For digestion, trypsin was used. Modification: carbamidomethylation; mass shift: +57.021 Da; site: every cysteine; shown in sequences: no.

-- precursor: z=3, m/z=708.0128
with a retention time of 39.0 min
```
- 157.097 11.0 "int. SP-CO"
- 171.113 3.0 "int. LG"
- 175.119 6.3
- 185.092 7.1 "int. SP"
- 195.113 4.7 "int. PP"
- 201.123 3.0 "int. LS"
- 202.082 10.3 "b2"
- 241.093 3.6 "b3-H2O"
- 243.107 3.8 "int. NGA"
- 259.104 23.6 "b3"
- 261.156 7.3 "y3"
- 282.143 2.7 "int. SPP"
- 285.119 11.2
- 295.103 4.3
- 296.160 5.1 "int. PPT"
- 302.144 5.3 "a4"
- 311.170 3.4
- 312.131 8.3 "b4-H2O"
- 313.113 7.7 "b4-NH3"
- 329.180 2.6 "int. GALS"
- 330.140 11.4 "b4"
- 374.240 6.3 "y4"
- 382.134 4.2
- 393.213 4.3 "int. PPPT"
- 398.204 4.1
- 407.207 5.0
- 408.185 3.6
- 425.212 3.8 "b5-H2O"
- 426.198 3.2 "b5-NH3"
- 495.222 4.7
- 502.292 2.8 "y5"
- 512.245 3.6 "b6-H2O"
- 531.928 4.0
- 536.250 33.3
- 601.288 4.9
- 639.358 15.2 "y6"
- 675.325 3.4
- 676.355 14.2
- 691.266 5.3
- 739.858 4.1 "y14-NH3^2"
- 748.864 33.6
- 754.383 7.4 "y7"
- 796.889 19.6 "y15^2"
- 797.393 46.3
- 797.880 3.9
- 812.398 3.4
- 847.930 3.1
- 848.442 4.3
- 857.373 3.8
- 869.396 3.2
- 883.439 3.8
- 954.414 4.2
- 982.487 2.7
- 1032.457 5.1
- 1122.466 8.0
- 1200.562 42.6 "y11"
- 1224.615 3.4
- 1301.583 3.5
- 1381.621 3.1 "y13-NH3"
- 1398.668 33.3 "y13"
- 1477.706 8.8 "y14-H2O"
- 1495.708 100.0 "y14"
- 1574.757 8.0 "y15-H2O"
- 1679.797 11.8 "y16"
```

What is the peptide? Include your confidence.
SNGALSPPPTPAYDDHQLGGK, firm, 99%

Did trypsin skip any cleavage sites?
It has none.

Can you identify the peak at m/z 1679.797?
Peak at m/z 1679.797, assigned y16: the last 16 residues (SPPPTPAYDDHQLGGK), charge 1+.

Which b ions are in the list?
b2, b3 and b4.

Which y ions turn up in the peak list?
y3, y4, y5, y6, y7, y11, y13, y14, y15 and y16.